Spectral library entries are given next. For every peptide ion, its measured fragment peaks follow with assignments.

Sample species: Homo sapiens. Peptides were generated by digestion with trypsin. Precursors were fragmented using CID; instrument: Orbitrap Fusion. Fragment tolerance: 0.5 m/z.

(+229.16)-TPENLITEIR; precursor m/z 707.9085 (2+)
1259.70;136, 1258.74;115, 1257.70;126, 1256.72;82, 1240.72;105 <b(9)>, 1185.71;83, 1128.62;148 <b(8) M+1>, 1127.63;449 <b(8)>, 1110.56;110, 1109.65;158 <b(8)-H2O>,
1085.61;473 <y(9) M+1>, 1084.70;999 <y(9)>, 998.64;87 <b(7)>, 968.49;84, 898.46;77 <b(6) M+1>, 897.55;184 <b(6)>, 869.50;77 <a(6)>, 859.54;75 <y(7) M+1>, 858.59;129 <y(7)>, 799.61;97,
784.49;175 <b(5)>, 780.42;82, 731.89;92, 699.04;545 <parent-H2O(2+)>, 695.72;101, 694.50;336, 692.70;76, 690.53;146, 687.52;106, 686.14;645,
671.38;81 <b(4)>, 658.64;83, 655.33;79, 641.88;78, 557.33;111 <b(3)>, 447.35;140, 376.33;121, 331.21;253 <b(1)>, 288.18;345 <y(2)>, 287.10;87
Confidence: 99%

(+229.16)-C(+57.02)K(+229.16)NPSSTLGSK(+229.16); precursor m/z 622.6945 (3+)
1006.57;84, 1005.67;88 <y(8)>, 856.69;339, 855.73;999, 854.83;557, 846.76;121, 821.56;124 <y(6)>, 819.22;195, 777.24;80, 747.17;138,
746.03;101 <b(10)(2+)>, 734.47;129 <y(5)>, 702.58;157 <b(9)(2+)>, 674.97;85, 674.14;364 <b(8)(2+)>, 664.94;165 <b(8)-H2O(2+)>, 633.52;130 <y(4)>, 617.19;215, 614.18;297, 612.00;96,
611.24;265, 610.60;140, 609.55;106, 608.39;355 <b(7)-H2O(2+)>, 605.37;165, 604.43;128, 603.45;202, 602.26;112, 591.32;102, 586.79;100,
567.85;83, 566.92;222 <b(6)(2+)>, 557.63;75 <b(6)-H2O(2+)>, 552.99;89, 523.44;304 <b(5)(2+)>, 521.38;109 <y(3) M+1>, 520.37;407 <y(3)>, 509.43;118, 463.33;73 <y(2)>, 431.23;171 <b(3)(2+)>
Confidence: 99%

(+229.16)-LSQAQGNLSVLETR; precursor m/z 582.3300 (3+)
988.58;65 <y(9)>, 795.36;60, 758.54;61, 705.43;200 <y(6) M+1>, 704.45;409 <y(6)>, 687.06;117, 686.35;355, 685.01;73, 677.43;72, 672.04;67,
671.10;202 <b(11)(2+)>, 650.00;72, 629.43;64 <b(4)>, 627.54;64, 618.41;63 <y(5) M+1>, 617.44;155 <y(5)>, 614.46;79 <b(10)(2+)>, 606.36;77, 605.49;346 <b(10)-H2O(2+)>, 597.03;63,
576.21;89, 571.31;119, 570.60;255, 564.94;228 <b(9)(2+)>, 561.87;461, 560.70;327, 558.52;95, 556.90;68, 556.01;154 <b(9)-H2O(2+)>, 522.38;117,
521.50;999 <b(8)(2+)>, 519.34;67 <y(4) M+1>, 518.35;273 <y(4)>, 512.97;122, 464.90;133 <b(7)(2+)>, 407.92;78, 405.26;121 <y(3)>, 379.25;64, 376.29;181, 375.19;86
Confidence: 99%